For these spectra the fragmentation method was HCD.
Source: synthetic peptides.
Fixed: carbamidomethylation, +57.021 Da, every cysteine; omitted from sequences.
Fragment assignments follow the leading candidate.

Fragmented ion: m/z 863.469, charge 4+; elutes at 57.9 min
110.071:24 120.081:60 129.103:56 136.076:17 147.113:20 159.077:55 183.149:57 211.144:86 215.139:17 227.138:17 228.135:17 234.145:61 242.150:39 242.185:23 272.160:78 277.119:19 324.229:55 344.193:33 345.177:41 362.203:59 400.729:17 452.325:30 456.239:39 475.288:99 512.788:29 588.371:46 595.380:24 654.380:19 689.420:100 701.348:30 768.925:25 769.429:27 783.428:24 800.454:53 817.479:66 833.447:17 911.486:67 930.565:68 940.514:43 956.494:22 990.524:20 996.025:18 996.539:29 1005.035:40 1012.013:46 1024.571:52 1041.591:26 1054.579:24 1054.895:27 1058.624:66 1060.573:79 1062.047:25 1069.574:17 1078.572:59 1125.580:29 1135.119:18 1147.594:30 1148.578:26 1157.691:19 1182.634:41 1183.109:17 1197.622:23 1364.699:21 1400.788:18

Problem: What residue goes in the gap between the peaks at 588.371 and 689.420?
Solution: Observed difference: 101.049. Matching residue: threonine (T). Residue mass: 101.048.

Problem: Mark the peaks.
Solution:
147.113  y1 +K
234.145  y2 +S
362.203  y3 +Q
475.288  y4 +L
588.371  y5 +L
689.420  y6 +T
817.479  y7 +Q
930.565  y8 +L
1058.624  y9 +Q
1157.691  y10 +V
768.925  y13^2 +HNQ
833.447  y14^2 +E
940.514  y16^2 +TL
1005.035  y17^2 +E
1078.572  y18^2 +F
1135.119  y19^2 +L
1364.699  y23^2
990.524  y25^3 +LK
1060.573  y27^3 +PL
159.077  b2 +TG
272.160  b3 +I
595.380  b6 +PLL
1054.579  b10
1182.634  b11 +Q
1147.594  b20^2
129.103  y1-18
344.193  y3-18
345.177  y3-17
800.454  y7-17
400.729  y7-17^2
1041.591  y9-17
996.025  y17-18^2
1069.574  y18-18^2
183.149  int. IP-28
211.144  int. IP
215.139  int. TL
228.135  int. QV
242.150  int. QL
242.185  int. LK
277.119  int. FE
324.229  int. IPL
452.325  int. PLLK
654.380  int. PLLKSD
110.071  Imm-H
120.081  Imm-F
769.429  y13^2 iso1

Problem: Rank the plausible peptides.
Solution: TGIPLLKSDEQLFETLEHNQVQLQTLLQSK
Match confidence: confident, 99%

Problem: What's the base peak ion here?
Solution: The ion observed at m/z 689.420 is y6. It represents the last 6 residues (TLLQSK), charge 1+.

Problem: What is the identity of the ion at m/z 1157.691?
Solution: The peak at m/z 1157.691 is assigned to y10, which represents the last 10 residues (VQLQTLLQSK), charge 1+.